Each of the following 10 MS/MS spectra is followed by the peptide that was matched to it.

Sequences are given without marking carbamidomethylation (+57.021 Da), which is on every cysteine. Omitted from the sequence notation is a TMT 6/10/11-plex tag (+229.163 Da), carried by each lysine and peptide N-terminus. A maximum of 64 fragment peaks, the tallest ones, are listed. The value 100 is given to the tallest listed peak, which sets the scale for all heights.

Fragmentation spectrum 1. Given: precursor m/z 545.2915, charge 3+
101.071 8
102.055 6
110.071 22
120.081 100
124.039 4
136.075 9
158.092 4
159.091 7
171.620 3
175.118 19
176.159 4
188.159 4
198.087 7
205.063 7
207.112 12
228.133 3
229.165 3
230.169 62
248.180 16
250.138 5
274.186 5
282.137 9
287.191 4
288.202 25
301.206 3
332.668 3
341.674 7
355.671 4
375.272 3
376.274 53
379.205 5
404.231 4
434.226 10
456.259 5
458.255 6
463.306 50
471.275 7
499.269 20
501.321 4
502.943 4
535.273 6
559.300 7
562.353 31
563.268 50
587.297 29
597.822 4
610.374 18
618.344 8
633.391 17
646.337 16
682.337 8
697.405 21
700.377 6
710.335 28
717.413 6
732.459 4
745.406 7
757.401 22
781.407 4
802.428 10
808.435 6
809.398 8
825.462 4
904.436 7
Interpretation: GM(ox)EFVQSFSK
Certainty: confident
Other candidates: n/a
Precursor error: -3.7 ppm
Taxon: Mus musculus
Residues the ladder does not order: none
Assignments: 101.071: immonium Q, 102.055: immonium E, 120.081: immonium F, 228.133: internal VQ, 230.169: tag ion, 287.191: b1, 376.274: y1, 404.231: y5-H2O²⁺, 434.226: b2, 463.306: y2, 499.269: b3-CH4SO, 535.273: a3, 563.268: b3, 610.374: y3, 646.337: b4-CH4SO, 682.337: a4, 697.405: y4, 710.335: b4, 745.406: b5-CH4SO, 781.407: a5, 808.435: y5-NH3, 809.398: b5, 825.462: y5

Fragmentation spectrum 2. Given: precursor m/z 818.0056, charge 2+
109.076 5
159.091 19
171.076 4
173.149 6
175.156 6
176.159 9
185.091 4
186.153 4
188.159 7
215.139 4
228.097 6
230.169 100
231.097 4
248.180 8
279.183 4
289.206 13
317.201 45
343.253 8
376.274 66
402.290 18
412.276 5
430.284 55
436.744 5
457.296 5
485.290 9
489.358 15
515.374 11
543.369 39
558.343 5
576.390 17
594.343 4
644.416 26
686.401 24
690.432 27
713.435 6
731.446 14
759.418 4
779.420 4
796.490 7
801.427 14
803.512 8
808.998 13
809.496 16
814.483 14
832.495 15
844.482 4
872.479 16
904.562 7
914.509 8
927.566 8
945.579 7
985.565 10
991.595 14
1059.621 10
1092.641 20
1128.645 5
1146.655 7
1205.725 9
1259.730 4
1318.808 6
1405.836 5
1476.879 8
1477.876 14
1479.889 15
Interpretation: SLLTSTINSIK
Certainty: confident
Other candidates: n/a
Precursor error: -3.3 ppm
Taxon: Mus musculus
Residues the ladder does not order: none
Assignments: 215.139: internal LT, 230.169: tag ion, 289.206: a1, 317.201: b1, 376.274: y1, 402.290: a2, 412.276: b2-H2O, 430.284: b2, 489.358: y2, 515.374: a3, 543.369: b3, 576.390: y3, 644.416: b4, 690.432: y4, 713.435: b5-H2O, 731.446: b5, 803.512: y5, 808.998: precursor-H2O²⁺, 809.496: precursor-NH3²⁺, 814.483: b6-H2O, 832.495: b6, 904.562: y6, 927.566: b7-H2O, 945.579: b7, 991.595: y7, 1059.621: b8, 1092.641: y8, 1128.645: b9-H2O, 1146.655: b9, 1205.725: y9, 1259.730: b10, 1318.808: y10

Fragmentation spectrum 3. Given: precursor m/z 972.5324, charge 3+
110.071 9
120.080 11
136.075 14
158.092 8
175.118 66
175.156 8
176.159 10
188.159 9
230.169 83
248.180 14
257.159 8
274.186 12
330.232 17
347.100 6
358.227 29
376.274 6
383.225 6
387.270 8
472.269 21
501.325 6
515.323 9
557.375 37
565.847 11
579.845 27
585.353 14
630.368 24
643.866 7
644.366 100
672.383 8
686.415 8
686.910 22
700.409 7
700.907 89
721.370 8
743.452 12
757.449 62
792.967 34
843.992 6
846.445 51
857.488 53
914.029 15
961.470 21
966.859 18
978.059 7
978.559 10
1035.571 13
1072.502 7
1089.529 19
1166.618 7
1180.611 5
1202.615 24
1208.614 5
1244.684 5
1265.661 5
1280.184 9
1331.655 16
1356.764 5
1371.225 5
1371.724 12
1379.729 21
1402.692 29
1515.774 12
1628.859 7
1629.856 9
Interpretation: QNLSKEELIAELQDCEGLIVR
Certainty: confident
Other candidates: n/a
Precursor error: -2.9 ppm
Taxon: Mus musculus
Residues the ladder does not order: none
Assignments: 158.092: y1-NH3, 175.118: y1, 230.169: tag ion, 257.159: y2-NH3, 274.186: y2, 330.232: a1, 347.100: internal CEG, 358.227: b1, 387.270: y3, 472.269: b2, 515.323: b5²⁺, 557.375: y5, 579.845: b6²⁺, 585.353: b3, 644.366: b7²⁺, 672.383: b4, 686.415: y6, 700.907: b8²⁺, 757.449: b9²⁺, 792.967: b10²⁺, 846.445: y7, 857.488: b11²⁺, 914.029: b12²⁺, 961.470: y8, 966.859: precursor-NH3³⁺, 978.059: b13²⁺, 978.559: b13²⁺ iso1, 1035.571: b14²⁺, 1072.502: y9-NH3, 1089.529: y9, 1202.615: y10, 1208.614: b17²⁺, 1331.655: y11, 1371.225: b20²⁺, 1371.724: b20²⁺ iso1, 1402.692: y12, 1515.774: y13, 1628.859: y14, 1629.856: y14 iso1

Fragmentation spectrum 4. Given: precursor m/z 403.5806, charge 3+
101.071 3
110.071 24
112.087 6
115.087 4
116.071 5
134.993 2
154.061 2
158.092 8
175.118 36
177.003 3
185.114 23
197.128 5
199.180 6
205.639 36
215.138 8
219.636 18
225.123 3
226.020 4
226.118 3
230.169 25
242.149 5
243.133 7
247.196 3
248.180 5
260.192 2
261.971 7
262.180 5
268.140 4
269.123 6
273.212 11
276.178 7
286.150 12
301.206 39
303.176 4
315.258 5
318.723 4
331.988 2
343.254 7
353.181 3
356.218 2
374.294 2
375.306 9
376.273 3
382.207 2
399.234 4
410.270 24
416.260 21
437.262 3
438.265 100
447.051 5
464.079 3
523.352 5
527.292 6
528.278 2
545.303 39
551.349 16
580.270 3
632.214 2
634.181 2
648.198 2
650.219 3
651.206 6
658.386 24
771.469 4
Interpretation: AHLIELQR
Certainty: confident
Other candidates: n/a
Precursor error: -3.3 ppm
Taxon: Mus musculus
Residues the ladder does not order: none
Assignments: 101.071: immonium Q, 110.071: immonium H, 112.087: immonium R-NH3, 158.092: y1-NH3, 175.118: y1, 215.138: internal IE-CO, 219.636: b2²⁺, 225.123: internal IE-H2O, 230.169: tag ion, 242.149: internal LQ, 243.133: internal IE, 273.212: a1, 276.178: b3²⁺, 286.150: y2-NH3, 301.206: b1, 303.176: y2, 356.218: internal LIE, 399.234: y3-NH3, 410.270: a2, 416.260: y3, 438.265: b2, 523.352: a3, 527.292: y4-H2O, 528.278: y4-NH3, 545.303: y4, 551.349: b3, 658.386: y5, 771.469: y6

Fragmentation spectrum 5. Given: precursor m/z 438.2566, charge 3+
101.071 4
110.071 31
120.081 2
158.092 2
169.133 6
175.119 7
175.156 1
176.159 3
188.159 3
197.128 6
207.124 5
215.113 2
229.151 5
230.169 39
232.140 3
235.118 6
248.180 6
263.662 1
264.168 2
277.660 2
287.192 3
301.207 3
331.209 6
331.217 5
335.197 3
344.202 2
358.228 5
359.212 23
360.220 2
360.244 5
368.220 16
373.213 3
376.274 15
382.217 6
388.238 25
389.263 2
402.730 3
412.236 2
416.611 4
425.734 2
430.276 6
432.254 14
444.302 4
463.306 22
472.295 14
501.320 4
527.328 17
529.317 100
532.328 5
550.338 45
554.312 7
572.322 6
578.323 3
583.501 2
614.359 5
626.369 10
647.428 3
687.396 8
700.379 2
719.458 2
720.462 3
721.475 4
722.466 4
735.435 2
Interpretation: ELGPHSSK
Certainty: confident
Other candidates: n/a
Precursor error: -5.5 ppm
Taxon: Mus musculus
Residues the ladder does not order: none
Assignments: 110.071: immonium H, 207.124: internal PH-CO, 230.169: tag ion, 235.118: internal PH, 331.217: a1, 335.197: y4-H2O²⁺, 344.202: y4²⁺, 359.212: b1, 373.213: b5-H2O²⁺, 376.274: y1, 382.217: b5²⁺, 412.236: y6-H2O²⁺, 425.734: b6²⁺, 432.254: precursor-H2O³⁺, 444.302: a2, 463.306: y2, 472.295: b2, 501.320: a3, 529.317: b3, 532.328: y3-H2O, 550.338: y3, 626.369: b4, 687.396: y4

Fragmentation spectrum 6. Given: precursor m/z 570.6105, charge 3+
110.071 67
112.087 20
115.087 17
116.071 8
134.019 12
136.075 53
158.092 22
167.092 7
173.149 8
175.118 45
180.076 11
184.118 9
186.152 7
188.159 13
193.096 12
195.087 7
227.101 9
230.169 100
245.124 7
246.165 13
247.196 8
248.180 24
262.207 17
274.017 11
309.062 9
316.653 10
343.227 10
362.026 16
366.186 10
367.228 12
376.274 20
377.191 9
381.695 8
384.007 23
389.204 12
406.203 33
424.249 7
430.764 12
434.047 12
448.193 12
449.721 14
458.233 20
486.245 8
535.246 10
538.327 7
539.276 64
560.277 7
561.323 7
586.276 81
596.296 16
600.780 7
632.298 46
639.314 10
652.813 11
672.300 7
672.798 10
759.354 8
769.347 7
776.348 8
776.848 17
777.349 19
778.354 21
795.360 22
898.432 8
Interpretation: HGDGYRYPESGSR
Certainty: confident
Other candidates: n/a
Precursor error: -1.4 ppm
Taxon: Mus musculus
Residues the ladder does not order: S10-S12
Assignments: 110.071: immonium H, 112.087: immonium R-NH3, 136.075: immonium Y, 158.092: y1-NH3, 175.118: y1, 184.118: b1²⁺, 227.101: internal PE, 230.169: tag ion, 245.124: y2-NH3, 316.653: y6²⁺, 367.228: b1, 377.191: internal GYR, 406.203: y4, 424.249: b2, 449.721: b6-NH3²⁺, 458.233: b6²⁺, 535.246: y5, 539.276: b3, 586.276: y10²⁺, 596.296: b4, 632.298: y6, 652.813: b9²⁺, 672.300: y12²⁺, 672.798: y12²⁺ iso1, 759.354: b5, 777.349: y7-H2O, 795.360: y7, 898.432: b6-NH3

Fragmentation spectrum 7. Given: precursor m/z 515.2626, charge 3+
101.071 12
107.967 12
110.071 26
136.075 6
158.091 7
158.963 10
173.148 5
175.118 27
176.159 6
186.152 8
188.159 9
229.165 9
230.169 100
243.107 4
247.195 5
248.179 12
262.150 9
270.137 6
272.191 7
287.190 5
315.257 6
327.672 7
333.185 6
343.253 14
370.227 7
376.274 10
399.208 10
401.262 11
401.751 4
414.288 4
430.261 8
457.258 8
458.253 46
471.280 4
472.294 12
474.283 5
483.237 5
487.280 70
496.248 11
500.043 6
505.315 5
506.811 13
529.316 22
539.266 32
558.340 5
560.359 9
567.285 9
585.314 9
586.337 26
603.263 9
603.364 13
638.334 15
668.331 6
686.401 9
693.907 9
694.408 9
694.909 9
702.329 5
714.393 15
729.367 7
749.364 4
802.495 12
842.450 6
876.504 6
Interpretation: LEGGQQVGM(ox)HSR
Certainty: confident
Other candidates: n/a
Precursor error: -7.5 ppm
Taxon: Mus musculus
Residues the ladder does not order: G8-M9
Assignments: 101.071: immonium Q, 110.071: immonium H, 158.091: y1-NH3, 175.118: y1, 230.169: tag ion, 243.107: internal GGQ, 262.150: y2, 315.257: a1, 343.253: b1, 399.208: y3, 472.294: b2, 529.316: b3, 539.266: y5-CH4SO, 558.340: a4, 586.337: b4, 603.263: y5, 638.334: y6-CH4SO, 686.401: a5, 702.329: y6, 714.393: b5, 842.450: b6

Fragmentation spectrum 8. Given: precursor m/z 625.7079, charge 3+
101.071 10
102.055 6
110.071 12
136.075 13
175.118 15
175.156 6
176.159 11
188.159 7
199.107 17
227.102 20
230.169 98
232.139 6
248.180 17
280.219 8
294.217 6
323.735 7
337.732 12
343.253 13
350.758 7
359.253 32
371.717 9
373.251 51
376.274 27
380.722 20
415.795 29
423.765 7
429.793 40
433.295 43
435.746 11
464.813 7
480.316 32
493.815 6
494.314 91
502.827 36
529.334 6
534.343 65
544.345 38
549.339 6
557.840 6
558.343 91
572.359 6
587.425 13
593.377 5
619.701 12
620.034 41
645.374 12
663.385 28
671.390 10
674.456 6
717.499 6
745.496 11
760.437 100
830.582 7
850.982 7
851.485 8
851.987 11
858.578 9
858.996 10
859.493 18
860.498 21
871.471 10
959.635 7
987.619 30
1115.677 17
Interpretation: KSALEQPETGK
Certainty: confident
Other candidates: n/a
Precursor error: -3.4 ppm
Taxon: Mus musculus
Residues the ladder does not order: none
Assignments: 101.071: immonium Q, 102.055: immonium E, 199.107: internal PE-CO, 227.102: internal PE, 230.169: tag ion, 294.217: b1²⁺, 337.732: b2²⁺, 371.717: y5-H2O²⁺, 373.251: b3²⁺, 376.274: y1, 380.722: y5²⁺, 429.793: b4²⁺, 433.295: y2, 435.746: y6-H2O²⁺, 494.314: b5²⁺, 534.343: y3, 549.339: b6-H2O²⁺, 558.343: b6²⁺, 587.425: b1, 619.701: precursor-H2O³⁺, 620.034: precursor-NH3³⁺, 645.374: y4-H2O, 663.385: y4, 671.390: b8²⁺, 674.456: b2, 717.499: a3, 745.496: b3, 760.437: y5, 830.582: a4, 858.578: b4, 871.471: y6-NH3, 987.619: b5, 1115.677: b6

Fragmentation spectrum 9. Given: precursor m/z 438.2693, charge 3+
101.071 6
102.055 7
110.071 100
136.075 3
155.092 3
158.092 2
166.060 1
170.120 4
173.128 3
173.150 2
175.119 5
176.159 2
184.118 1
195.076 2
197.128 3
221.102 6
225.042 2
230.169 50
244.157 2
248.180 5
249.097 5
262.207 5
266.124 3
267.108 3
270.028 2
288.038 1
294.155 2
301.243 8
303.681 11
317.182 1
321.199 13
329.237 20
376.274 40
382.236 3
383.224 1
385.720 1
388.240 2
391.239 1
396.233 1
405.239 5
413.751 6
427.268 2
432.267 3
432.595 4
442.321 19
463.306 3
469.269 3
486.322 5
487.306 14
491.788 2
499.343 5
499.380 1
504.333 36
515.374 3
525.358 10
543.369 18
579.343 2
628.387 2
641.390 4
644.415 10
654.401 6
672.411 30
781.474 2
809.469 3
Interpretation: VLTEHQK
Certainty: confident
Other candidates: n/a
Precursor error: -4.2 ppm
Taxon: Mus musculus
Residues the ladder does not order: none
Assignments: 101.071: immonium Q, 102.055: immonium E, 110.071: immonium H, 230.169: tag ion, 244.157: y2-NH3²⁺, 249.097: internal EH-H2O, 266.124: internal HQ, 267.108: internal EH, 301.243: a1, 321.199: y3²⁺, 329.237: b1, 376.274: y1, 385.720: y4²⁺, 396.233: b5-H2O²⁺, 405.239: b5²⁺, 432.267: precursor-H2O³⁺, 432.595: precursor-NH3³⁺, 442.321: b2, 469.269: b6²⁺, 486.322: y2-H2O, 487.306: y2-NH3, 504.333: y2, 515.374: a3, 525.358: b3-H2O, 543.369: b3, 641.390: y3, 644.415: a4, 654.401: b4-H2O, 672.411: b4, 781.474: a5, 809.469: b5

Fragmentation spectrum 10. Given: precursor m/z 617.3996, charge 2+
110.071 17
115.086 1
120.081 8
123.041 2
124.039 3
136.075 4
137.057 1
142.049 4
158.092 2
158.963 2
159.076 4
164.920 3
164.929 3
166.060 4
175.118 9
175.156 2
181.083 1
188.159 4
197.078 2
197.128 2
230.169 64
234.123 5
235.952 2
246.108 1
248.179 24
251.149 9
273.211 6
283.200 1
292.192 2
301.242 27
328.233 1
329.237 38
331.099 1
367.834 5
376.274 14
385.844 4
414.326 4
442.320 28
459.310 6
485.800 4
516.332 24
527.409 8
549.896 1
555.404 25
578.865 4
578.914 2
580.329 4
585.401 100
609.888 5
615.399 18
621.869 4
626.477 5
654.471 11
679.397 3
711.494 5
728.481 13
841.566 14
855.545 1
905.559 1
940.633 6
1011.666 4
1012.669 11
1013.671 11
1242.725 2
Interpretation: VLIVGM(ox)K
Certainty: confident
Other candidates: n/a
Precursor error: -6.9 ppm
Taxon: Mus musculus
Residues the ladder does not order: none
Assignments: 230.169: tag ion, 301.242: a1, 329.237: b1, 376.274: y1, 414.326: a2, 442.320: b2, 459.310: y2-CH4SO, 516.332: y3-CH4SO, 527.409: a3, 555.404: b3, 580.329: y3, 585.401: precursor-CH4SO²⁺, 615.399: y4-CH4SO, 626.477: a4, 654.471: b4, 679.397: y4, 711.494: b5, 728.481: y5-CH4SO, 841.566: y6-CH4SO, 905.559: y6

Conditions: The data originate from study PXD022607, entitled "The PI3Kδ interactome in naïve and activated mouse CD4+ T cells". Sample from Mus musculus. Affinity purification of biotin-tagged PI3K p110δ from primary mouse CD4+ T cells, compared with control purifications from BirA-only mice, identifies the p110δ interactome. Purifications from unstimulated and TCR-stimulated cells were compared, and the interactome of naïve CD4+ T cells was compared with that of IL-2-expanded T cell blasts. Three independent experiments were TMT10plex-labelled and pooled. Conditions of this sample: material: CD4+ T cell blasts; extract: streptavidin affinity purification; mixed: p110δ-AviTag vs control pull-down, unstimulated vs TCR-stimulated. Peptides were generated by digestion with trypsin. Mass spectrometer Q Exactive Plus, fragmentation HCD.